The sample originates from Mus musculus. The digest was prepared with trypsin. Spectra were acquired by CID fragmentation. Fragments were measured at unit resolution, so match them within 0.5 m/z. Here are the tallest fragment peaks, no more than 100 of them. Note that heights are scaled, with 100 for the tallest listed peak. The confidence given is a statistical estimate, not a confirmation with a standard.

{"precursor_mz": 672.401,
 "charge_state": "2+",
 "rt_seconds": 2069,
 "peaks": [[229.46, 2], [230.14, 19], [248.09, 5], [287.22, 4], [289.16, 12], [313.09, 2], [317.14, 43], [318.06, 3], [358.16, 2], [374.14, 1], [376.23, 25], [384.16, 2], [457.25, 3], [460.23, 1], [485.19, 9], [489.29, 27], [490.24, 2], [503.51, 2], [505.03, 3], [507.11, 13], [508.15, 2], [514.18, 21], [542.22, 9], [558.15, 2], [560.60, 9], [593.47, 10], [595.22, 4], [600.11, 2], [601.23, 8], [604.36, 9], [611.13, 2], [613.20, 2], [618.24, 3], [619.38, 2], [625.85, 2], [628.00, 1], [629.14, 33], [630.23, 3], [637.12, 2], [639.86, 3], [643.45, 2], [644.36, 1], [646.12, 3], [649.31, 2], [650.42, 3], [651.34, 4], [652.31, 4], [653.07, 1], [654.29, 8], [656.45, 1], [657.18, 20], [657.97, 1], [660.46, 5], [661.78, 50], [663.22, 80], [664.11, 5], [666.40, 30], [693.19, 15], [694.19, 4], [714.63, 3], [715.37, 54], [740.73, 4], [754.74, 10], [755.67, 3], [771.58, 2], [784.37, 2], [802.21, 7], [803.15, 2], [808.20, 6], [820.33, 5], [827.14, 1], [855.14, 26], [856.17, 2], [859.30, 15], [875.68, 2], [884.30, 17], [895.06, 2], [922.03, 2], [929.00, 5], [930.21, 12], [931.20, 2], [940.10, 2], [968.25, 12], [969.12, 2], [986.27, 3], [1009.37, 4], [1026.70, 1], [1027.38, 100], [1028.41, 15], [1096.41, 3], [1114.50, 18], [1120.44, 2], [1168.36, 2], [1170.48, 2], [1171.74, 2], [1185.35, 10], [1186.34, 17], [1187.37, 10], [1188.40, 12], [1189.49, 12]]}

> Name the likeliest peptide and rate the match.
1) (tmt)-SPAGSPELK(tmt), 0.99

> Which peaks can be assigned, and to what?
y8 at 1027.38, parent-H2O 2+ at 663.22, y4 at 715.37, b1 at 317.14, b5 at 629.14, y2 at 489.29, b7 at 855.14, y1 at 376.23, y8 2+ or a4 at 514.18, y6 at 859.30, y8 iso1 at 1028.41, a1 at 289.16, b8 at 968.25, y7 at 930.21, b3 at 485.19, b4 at 542.22, y5 at 802.21, y8-H2O at 1009.37, y3 at 618.24, b5 iso1 at 630.23, b5-H2O at 611.13, y7 iso1 at 931.20, b8 iso1 at 969.12, b7 iso1 at 856.17, y2 iso1 at 490.24, y5 iso1 at 803.15